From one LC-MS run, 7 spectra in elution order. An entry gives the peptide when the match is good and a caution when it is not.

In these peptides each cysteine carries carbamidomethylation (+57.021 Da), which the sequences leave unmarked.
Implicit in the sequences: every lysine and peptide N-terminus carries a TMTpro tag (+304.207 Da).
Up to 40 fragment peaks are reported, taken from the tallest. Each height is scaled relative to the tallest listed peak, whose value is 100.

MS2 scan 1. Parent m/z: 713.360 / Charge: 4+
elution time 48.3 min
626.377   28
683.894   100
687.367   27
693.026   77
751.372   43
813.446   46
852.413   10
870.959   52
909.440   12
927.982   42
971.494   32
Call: KTGVAGEDMQDNSGTY(ph)GK
ID confidence: strong, 90%
Also possible: -
Modifications: phosphorylation on Y16 | Matched intensity: 78%
Ions assigned: b7++ at 626.377, b8++ at 683.894, y3 at 751.372, b10++ at 813.446, y4 at 852.413, b11++ at 870.959, y5 at 909.440, b12++ at 927.982, b13++ at 971.494

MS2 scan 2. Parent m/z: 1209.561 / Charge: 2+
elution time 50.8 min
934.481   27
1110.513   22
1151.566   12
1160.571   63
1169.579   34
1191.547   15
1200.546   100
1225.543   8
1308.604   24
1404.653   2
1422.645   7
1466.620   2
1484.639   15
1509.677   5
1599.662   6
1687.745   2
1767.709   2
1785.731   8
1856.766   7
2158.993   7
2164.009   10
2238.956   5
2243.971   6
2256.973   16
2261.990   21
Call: TGVAGEDMQDNSGTY(ph)GK
ID confidence: very strong, 99%
Also possible: -
Modifications: phosphorylation on Y15 | Matched intensity: 69%
Ions assigned: b7 at 934.481, y7 at 1110.513, parent-H3PO4++ at 1160.571, parent-H2O++ at 1200.546, y8 at 1225.543, b10 at 1308.604, b11 at 1422.645, y10-H2O at 1466.620, y10 at 1484.639, b12 at 1509.677, y11 at 1599.662, y13-H2O at 1767.709, y13 at 1785.731, y14 at 1856.766

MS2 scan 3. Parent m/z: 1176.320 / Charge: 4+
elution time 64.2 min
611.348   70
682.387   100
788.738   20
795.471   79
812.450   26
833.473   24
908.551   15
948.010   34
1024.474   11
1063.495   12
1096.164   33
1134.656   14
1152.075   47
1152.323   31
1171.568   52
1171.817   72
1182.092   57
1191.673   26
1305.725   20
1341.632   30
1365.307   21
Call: QTALDNEKDRDSHEDGDYY(ph)EVDINGPEILACK
ID confidence: weak, 45%
Also possible: QTALDNEKDRDSHEDGDY(ph)YEVDINGPEILACK (weak, 45%); other (very weak, 10%)
The peaks do not settle the modification site.
Ions assigned, taking the likeliest candidate: y2 at 611.348, y3 at 682.387, y4 at 795.471, b9++ at 812.450, b5 at 833.473, y5 at 908.551, b11++ at 948.010, y7 at 1134.656, parent-H2O++++ at 1171.817, b15++ at 1182.092, y8 at 1191.673, y9 at 1305.725

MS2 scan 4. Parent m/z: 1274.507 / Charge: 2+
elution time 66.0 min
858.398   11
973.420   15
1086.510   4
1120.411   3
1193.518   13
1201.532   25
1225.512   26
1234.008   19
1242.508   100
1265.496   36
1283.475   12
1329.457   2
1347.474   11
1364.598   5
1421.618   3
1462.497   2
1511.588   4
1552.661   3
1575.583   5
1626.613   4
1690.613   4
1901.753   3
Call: SMGYDDLDYGMM(ox)SDY(ph)GTAR
ID confidence: strong, 85%
Also possible: SMGYDDLDYGM(ox)MSDY(ph)GTAR (very weak, 5%)
The peaks do not settle the modification site.
Modifications: oxidation on M12 and phosphorylation on Y15 | Matched intensity: 90%
Ions assigned, taking the likeliest candidate: b5 at 858.398, b6 at 973.420, b7 at 1086.510, y10-CH4SO at 1120.411, b8 at 1201.532, parent-H3PO4++ at 1225.512, parent-CH4SO++ at 1242.508, parent-H2O++ at 1265.496, y11-CH4SO at 1283.475, y11-H2O at 1329.457, y11 at 1347.474, b9 at 1364.598, b10 at 1421.618, y12 at 1462.497, y13-CH4SO at 1511.588, b11 at 1552.661, y13 at 1575.583, y14-CH4SO at 1626.613, y14 at 1690.613, b14 at 1901.753

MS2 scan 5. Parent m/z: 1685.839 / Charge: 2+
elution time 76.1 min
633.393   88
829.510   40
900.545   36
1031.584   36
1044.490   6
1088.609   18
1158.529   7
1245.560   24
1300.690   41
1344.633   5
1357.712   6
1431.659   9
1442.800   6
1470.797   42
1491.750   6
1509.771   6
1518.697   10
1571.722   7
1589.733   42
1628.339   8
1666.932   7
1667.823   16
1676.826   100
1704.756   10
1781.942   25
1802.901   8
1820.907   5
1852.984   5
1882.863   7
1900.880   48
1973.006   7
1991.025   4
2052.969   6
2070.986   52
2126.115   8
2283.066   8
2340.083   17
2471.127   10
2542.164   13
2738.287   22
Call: TVQPVAMGPDGLPVDASSVSNNY(ph)IQTLGR
ID confidence: very strong, 99%
Also possible: -
Modifications: phosphorylation on Y23 | Matched intensity: 92%
Ions assigned: b3 at 633.393, b5 at 829.510, b6 at 900.545, b7 at 1031.584, y8 at 1044.490, b8 at 1088.609, y9 at 1158.529, y10 at 1245.560, b10 at 1300.690, y11 at 1344.633, b11 at 1357.712, y12 at 1431.659, a12 at 1442.800, b12 at 1470.797, y13 at 1518.697, y14-H2O at 1571.722, y14 at 1589.733, parent-H2O++ at 1676.826, y15 at 1704.756, b15 at 1781.942, b16 at 1852.984, y17-H2O at 1882.863, y17 at 1900.880, y19-H2O at 2052.969, y19 at 2070.986, b19 at 2126.115, y21 at 2283.066, y22 at 2340.083, y23 at 2471.127, y24 at 2542.164, y26 at 2738.287

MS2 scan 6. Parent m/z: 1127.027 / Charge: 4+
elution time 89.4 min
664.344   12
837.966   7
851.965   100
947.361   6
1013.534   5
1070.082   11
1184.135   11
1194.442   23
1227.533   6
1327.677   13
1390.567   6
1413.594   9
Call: APPPVFY(ph)NKPPEIDITCWDADPVPEEEEGFEGGD
ID confidence: weak, 60%
Also possible: other (weak, 40%)
Ions assigned: b9++ at 851.965, b12++ at 1013.534, b13++ at 1070.082, b15++ at 1184.135, y11 at 1194.442, y13 at 1390.567

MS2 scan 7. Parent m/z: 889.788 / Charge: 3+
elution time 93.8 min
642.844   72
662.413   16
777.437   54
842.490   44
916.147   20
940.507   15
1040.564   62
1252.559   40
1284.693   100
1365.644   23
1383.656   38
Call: FPLDYY(ph)SIPFPTPTTPLTGR
ID confidence: moderate, 80%
Also possible: FPLDY(ph)YSIPFPTPTTPLTGR (very weak, 5%)
The peaks do not settle the modification site.
Ions assigned, taking the likeliest candidate: y12++ at 642.844, b3 at 662.413, b4 at 777.437, b5 at 940.507, y10 at 1040.564, b7-H2O at 1252.559, y12 at 1284.693, b8-H2O at 1365.644, b8 at 1383.656

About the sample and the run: Sample origin: Homo sapiens. Sample conditions: strain: Cuto28 (ROS1 fusion lung adenocarcinoma cell line); material: cells. Peptides were produced with trypsin as the protease. The measurements were made on Q Exactive.